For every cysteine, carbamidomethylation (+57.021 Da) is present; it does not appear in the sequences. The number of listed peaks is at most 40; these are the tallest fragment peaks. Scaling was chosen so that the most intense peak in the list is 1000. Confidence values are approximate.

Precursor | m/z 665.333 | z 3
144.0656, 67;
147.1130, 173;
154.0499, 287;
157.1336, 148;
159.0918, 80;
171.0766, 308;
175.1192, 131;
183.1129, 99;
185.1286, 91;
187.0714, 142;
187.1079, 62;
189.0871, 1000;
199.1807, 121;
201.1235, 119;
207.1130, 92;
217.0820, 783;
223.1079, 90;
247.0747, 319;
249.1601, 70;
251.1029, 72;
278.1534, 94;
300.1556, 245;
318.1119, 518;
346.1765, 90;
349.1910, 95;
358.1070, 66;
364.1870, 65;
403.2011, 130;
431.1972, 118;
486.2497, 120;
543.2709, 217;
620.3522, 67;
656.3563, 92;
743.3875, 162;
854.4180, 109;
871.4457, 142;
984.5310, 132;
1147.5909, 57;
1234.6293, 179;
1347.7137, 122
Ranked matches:
- SEMDAIISYLQSLGHAMK - very strong
PTMs: none
Formula: C86H140N22O28S2
Calculated monoisotopic mass: 1992.9649 Da
Matched intensity: 79%
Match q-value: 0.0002
Residues whose order the peaks leave open: S1-E2, M3-I6
Identified fragments: 147.1130 y1+, 278.1534 y2+, 349.1910 y3+, 486.2497 y4+, 543.2709 y5+, 656.3563 y6+, 743.3875 y7+, 871.4457 y8+, 984.5310 y9+, 1147.5909 y10+, 1234.6293 y11+, 1347.7137 y12+, 217.0820 b2+, 854.4180 y8-NH3+, 189.0871 a2+, 157.1336 internal AI-CO, 183.1129 internal IS-H2O, 185.1286 internal AI, 187.0714 internal DA, 201.1235 internal IS, 223.1079 internal SY-CO, 247.0747 internal MD, 251.1029 internal SY, 300.1556 internal DAI, 318.1119 internal MDA, 346.1765 internal ISY-H2O, 364.1870 internal ISY, 431.1972 internal MDAI

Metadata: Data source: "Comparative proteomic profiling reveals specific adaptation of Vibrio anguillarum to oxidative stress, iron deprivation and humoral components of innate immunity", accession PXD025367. Biological source: Vibrio anguillarum. Protease: trypsin. Data were collected with HCD fragmentation on Q Exactive.